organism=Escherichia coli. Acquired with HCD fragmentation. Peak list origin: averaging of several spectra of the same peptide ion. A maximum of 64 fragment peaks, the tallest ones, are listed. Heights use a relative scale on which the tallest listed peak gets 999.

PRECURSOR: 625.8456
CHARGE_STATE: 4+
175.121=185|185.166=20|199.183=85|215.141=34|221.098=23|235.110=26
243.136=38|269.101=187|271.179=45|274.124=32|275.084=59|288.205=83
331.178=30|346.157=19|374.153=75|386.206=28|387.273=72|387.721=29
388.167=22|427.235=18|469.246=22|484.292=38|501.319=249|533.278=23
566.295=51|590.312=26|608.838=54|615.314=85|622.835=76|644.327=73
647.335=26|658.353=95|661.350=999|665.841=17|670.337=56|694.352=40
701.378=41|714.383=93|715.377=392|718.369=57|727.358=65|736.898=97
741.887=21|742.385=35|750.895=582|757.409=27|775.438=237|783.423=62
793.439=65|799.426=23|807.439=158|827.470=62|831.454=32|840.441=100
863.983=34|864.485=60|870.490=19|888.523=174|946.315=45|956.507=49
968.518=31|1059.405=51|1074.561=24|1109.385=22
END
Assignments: 175.121 = y1 +R, 288.205 = y2 +I, 387.273 = y3 +V, 501.319 = y4 +N, 661.350 = y5 +C[Carbamidomethyl], 331.178 = y5²⁺, 387.721 = y6²⁺ +I, 386.206 = b4, 533.278 = b5 +F, 727.358 = b6 +H[Carbamidomethyl], 840.441 = b7 +I, 469.246 = b8²⁺ +P, 1074.561 = b9 +H, 566.295 = b10²⁺ +G, 622.835 = b11²⁺ +L, 658.353 = b12²⁺ +A, 715.377 = b13²⁺ +N, 750.895 = b14²⁺ +A, 807.439 = b15²⁺ +L, 863.983 = b16²⁺ +L, 271.179 = y2-NH3, 484.292 = y4-NH3, 644.327 = y5-NH3, 757.409 = y6-NH3, 870.490 = y7-NH3, 741.887 = b14-H2O²⁺, 742.385 = b14-NH3²⁺, 274.124 = int. IC[Carbamidomethyl], 275.084 = int. C[Carbamidomethyl]N, 374.153 = int. C[Carbamidomethyl]NV, 388.167 = int. IC[Carbamidomethyl]N, 590.312 = int. PHGLAN, 864.485 = b16²⁺ M+1
Possible identities:
1) LGSQFH[Carbamidomethyl]IPHGLANALLIC[Carbamidomethyl]NVIR (50%)
2) LGSQFHIPH[Carbamidomethyl]GLANALLIC[Carbamidomethyl]NVIR (35%)
3) [Carbamidomethyl]-LGSQFHIPHGLANALLIC[Carbamidomethyl]NVIR (10%)
Localization is not certain.
Source protein: Bifunctional aldehyde-alcohol dehydrogenase AdhE (adhE, P0A9Q7)
Protein's organism: Escherichia coli